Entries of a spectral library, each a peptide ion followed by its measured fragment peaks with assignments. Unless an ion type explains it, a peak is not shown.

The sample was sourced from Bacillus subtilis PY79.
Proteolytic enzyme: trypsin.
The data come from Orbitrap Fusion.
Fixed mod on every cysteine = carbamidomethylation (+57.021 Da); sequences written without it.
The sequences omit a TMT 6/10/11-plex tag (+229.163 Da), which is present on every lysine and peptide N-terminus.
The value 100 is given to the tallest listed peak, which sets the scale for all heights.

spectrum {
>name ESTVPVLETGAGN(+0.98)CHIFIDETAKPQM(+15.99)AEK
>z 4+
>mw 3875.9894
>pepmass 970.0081
| m/z | int | Annotation |
| :--- | :--- | :--- |
| 110.0716 | 24 | Imm-H |
| 120.0811 | 2 | Imm-F |
| 230.1709 | 52 | cleaved tag |
| 310.2137 | 5 | PVL internal |
| 331.2190 | 3 | a1 |
| 359.2142 | 8 | b1 |
| 376.2771 | 19 | y1 |
| 411.1826 | 8 | CHI internal |
| 413.1253 | 3 | N(+0.98)CH internal |
| 439.2567 | 5 | PVLE internal |
| 446.2464 | 9 | b2 |
| 470.1478 | 3 | GN(+0.98)CH internal |
| 505.3206 | 8 | y2 |
| 519.2993 | 8 | a3 |
| 529.2839 | 9 | b3-H2O |
| 547.2949 | 48 | b3 |
| 576.3577 | 8 | y3 |
| 618.3685 | 20 | a4 |
| 628.3533 | 10 | b4-H2O |
| 646.3635 | 100 | b4 |
| 659.3953 | 13 | y4-CH4SO |
| 743.4169 | 16 | b5 |
| 787.4510 | 3 | y5-CH4SO |
| 814.4895 | 7 | a6 |
| 842.4854 | 49 | b6 |
| 884.5066 | 62 | y6-CH4SO |
| 891.9350 | 4 | b15²⁺ |
| 948.4999 | 14 | y6 |
| 955.5693 | 22 | b7 |
| 1084.6156 | 22 | b8 |
| 1185.6577 | 4 | b9 |
| 1241.7644 | 6 | y7-CH4SO |
| 1312.8032 | 3 | y8-CH4SO |
| 1413.8544 | 7 | y9-CH4SO |
| 1485.7648 | 3 | b13 |
| 1542.8922 | 14 | y10-CH4SO |
| 1657.9202 | 18 | y11-CH4SO |
| 1918.0751 | 51 | y13-CH4SO |
| 1982.0741 | 10 | y13 |
| 2031.1544 | 18 | y14-CH4SO |
| 2042.9985 | 5 | b17 |
}
Match probability: 90%
Also possible: ESTVPVLETGAGNCHIFIDETAKPQM(+15.99)AEK isolated at M+1 (confidence 5%)